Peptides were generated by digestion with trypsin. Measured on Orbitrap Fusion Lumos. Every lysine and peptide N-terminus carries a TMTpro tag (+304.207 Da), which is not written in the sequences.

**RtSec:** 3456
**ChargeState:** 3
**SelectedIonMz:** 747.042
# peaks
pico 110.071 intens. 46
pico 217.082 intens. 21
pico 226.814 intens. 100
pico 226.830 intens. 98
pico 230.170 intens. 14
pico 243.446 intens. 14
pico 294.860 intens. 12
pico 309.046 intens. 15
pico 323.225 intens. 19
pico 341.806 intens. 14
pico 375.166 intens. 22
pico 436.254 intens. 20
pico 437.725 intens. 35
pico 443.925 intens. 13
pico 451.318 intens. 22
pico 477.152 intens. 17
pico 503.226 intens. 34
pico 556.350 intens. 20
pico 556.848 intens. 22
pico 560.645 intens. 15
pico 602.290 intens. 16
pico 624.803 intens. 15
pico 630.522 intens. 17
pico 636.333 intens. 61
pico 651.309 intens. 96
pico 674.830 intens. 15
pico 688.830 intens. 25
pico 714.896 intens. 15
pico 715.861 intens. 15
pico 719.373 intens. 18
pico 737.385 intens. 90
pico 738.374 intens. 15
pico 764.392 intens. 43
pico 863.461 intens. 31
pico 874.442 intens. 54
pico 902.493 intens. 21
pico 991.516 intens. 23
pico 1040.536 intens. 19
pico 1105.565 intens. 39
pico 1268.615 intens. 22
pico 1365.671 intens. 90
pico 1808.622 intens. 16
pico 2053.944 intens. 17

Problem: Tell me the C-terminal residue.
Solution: R, arginine.

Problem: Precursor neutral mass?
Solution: 2238.104 Da, which is the difference m/z − 1.00728 multiplied by 3.

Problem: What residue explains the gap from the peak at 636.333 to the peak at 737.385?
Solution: The separation is 101.052, consistent with threonine (T) at residue mass 101.048.

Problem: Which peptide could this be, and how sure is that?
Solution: MAETHPYNQVIPYTDR, 99%

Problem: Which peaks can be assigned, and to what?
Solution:
ion	m/z
y5	651.309
b4	737.385
y11	1365.671
b3	636.333
b5	874.442
Imm-H	110.071
y6	764.392
y9	1105.565
b5++	437.725
internal-PYNQ	503.226
y7	863.461
b9++	688.830
y8	991.516
y10	1268.615
internal-PYN	375.166
internal-TD	217.082
b1	436.254
b4-H2O	719.373
internal-PYNQV	602.290
b10++	738.374
y11-NH3++	674.830
b8++	624.803

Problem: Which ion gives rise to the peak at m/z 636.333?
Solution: The ion b3 accounts for m/z 636.333: the first 3 residues (MAE), charge 1+.